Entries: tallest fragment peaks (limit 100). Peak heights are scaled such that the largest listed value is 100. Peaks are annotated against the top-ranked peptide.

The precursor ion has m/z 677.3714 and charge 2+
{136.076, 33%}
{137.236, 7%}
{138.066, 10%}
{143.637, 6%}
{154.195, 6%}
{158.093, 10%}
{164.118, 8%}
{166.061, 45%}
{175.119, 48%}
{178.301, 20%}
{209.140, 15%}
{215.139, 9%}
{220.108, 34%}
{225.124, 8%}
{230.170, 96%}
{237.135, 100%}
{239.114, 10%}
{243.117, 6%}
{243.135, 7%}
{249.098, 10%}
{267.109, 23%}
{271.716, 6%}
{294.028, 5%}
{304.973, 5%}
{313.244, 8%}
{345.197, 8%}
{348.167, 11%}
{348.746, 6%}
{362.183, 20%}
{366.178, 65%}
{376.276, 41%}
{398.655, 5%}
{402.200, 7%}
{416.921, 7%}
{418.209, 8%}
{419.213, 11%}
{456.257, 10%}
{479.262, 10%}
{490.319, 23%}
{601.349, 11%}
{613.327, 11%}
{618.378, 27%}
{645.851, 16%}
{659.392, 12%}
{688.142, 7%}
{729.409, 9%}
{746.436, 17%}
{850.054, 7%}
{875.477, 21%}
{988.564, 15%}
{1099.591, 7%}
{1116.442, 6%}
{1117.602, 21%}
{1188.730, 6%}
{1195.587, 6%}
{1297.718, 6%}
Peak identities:
- 376.28: y1 +K(tmt)
- 490.32: y2 +N
- 618.38: y3 +Q
- 746.44: y4 +Q
- 875.48: y5 +E
- 988.56: y6 +L
- 1117.60: y7 +E
- 237.14: b2 +VH
- 366.18: b3 +E
- 479.26: b4 +L
- 601.35: y3-NH3
- 729.41: y4-NH3
- 1099.59: y7-H2O
- 348.17: b3-H2O
- 209.14: a2
- 215.14: internal EL-CO
- 225.12: internal EL-H2O
- 239.11: internal HE-CO
- 243.14: internal EL
- 249.10: internal HE-H2O
- 267.11: internal HE
- 230.17: whole tag
Plausible peptides:
1. VHELEQQNK(tmt): high, 99%
Molecular formula: C55[13C]4H97N16[15N]O19; Theoretical neutral mass: 1352.7251 Da; Precursor error: +2.3 ppm; Intensity explained: 57%; Backbone bonds with an ion: 7 of 8; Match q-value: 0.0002; From protein: Neurofilament light polypeptide (Nefl, P08551); Protein positions: 108-116; Protein's organism: Mus musculus; Neutral mass: 1352.728 Da

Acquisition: The biological material was derived from Mus musculus. Sample details: material: spinal cord, Triton X-100 insoluble fraction; extract: 0.5% Triton X-100 insoluble fraction. enzyme=trypsin. Spectra from Orbitrap Fusion Lumos.